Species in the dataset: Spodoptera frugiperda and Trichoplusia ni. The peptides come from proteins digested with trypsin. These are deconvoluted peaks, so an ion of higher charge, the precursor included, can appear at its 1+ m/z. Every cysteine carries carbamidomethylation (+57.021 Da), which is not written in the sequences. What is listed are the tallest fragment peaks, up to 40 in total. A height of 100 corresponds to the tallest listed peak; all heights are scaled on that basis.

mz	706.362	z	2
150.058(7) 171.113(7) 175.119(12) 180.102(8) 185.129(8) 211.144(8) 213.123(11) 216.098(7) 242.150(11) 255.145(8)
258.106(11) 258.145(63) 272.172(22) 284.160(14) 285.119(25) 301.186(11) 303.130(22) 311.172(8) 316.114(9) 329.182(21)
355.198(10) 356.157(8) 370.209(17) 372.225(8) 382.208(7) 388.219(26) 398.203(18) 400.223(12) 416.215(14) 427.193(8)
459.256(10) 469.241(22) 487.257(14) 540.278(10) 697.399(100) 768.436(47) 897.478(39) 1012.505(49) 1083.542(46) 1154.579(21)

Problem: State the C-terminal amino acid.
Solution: The residue is arginine (R).

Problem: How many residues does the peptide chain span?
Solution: 14 residues long.

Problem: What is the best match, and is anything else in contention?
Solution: SGLAADEAPLSQPR - 99%

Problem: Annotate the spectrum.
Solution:
- 175.119: y1 +R
- 272.172: y2 +P
- 487.257: y4 +SQ
- 697.399: y6 +PL
- 768.436: y7 +A
- 897.478: y8 +E
- 1083.542: y10 +AD
- 1154.579: y11 +A
- 258.145: b3 +SGL
- 329.182: b4 +A
- 400.223: b5 +A
- 255.145: y2-NH3
- 311.172: b4-H2O
- 382.208: b5-H2O
- 301.186: a4
- 372.225: a5
- 171.113: internal GL
- 185.129: internal LA
- 211.144: internal PL
- 216.098: internal SQ
- 242.150: internal GLA
- 258.106: internal AAD
- 316.114: internal ADE

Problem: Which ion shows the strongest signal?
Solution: The m/z 697.399 peak is y6, meaning the last 6 residues (PLSQPR), charge 1+.

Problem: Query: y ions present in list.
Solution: y1, y2, y4, y6, y7, y8, y10 and y11.